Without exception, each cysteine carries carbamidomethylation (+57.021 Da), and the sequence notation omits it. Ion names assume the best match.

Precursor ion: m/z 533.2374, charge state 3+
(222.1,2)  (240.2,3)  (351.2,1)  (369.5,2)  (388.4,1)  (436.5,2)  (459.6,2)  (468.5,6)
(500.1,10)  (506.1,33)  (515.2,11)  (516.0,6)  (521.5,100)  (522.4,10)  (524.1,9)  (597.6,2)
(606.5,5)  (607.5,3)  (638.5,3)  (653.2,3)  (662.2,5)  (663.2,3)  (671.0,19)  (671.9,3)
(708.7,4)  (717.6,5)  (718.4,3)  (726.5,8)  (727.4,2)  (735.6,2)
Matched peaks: {"638.5": "y5", "468.5": "y7++ +CH", "606.5": "y9++ +FE", "671.0": "y10++ +E", "726.5": "b11++", "240.2": "b2-H2O", "515.2": "b8-H2O++", "524.1": "b8++ or y8-H2O++"}
Ranking:
* EKEFECHSM(+15.99)KEK (confident)
Elemental formula: C66H104N18O24S2
Theoretical neutral mass: 1596.6912 Da
Mass error: -0.5 ppm
Backbone bonds with an ion: 5 of 11
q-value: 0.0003
Protein's organism: Homo sapiens
Precursor neutral mass: 1596.690 Da

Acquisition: Sample organism: Homo sapiens. Recorded for this sample: strain: MCF-7; material: cells; extract: immunoprecipitate, in-gel trypsin digest. Digested with trypsin. Expect fragment mass errors of up to 0.5 m/z.